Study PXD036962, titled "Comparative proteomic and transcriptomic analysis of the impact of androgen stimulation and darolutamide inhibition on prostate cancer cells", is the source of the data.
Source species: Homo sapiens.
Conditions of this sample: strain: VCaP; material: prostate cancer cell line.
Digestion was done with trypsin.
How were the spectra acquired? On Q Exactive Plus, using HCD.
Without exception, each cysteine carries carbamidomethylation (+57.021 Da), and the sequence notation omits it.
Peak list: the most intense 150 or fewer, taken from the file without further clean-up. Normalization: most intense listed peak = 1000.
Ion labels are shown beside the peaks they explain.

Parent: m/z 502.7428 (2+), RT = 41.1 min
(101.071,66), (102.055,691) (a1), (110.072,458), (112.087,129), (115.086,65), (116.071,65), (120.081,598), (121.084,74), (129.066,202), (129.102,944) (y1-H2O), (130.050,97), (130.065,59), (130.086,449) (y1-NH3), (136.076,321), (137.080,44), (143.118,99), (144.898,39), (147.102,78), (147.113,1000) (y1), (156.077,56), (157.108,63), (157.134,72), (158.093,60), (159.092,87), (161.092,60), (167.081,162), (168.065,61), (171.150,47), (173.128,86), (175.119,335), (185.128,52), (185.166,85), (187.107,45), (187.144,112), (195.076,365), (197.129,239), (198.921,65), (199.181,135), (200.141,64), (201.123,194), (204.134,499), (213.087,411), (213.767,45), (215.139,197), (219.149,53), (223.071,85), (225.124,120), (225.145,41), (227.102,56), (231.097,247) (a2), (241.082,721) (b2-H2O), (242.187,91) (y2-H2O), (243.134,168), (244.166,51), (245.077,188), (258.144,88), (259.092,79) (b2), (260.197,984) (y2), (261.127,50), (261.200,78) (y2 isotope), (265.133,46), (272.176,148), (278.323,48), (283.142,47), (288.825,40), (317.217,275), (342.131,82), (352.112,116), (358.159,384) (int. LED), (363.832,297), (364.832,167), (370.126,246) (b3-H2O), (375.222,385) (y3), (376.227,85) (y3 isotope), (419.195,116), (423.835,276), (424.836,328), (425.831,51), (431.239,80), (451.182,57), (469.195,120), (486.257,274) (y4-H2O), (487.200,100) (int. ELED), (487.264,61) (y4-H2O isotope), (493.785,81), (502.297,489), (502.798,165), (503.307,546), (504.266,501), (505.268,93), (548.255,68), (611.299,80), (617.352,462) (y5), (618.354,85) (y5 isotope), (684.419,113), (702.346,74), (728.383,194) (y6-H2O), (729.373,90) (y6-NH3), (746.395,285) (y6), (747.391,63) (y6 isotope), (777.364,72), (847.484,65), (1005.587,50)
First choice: EEELEDIK
ID confidence: 98%
Not ruled out: none
Modified residues: none
Formula: C42H69N9O19
Calculated mass: 1003.4710 Da
Precursor mass error: +0.1 ppm
Bond coverage: 5 of 7
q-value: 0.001
Taxon: Homo sapiens
Neutral mass: 1003.471 Da
Residues whose order the peaks leave open: L4-E5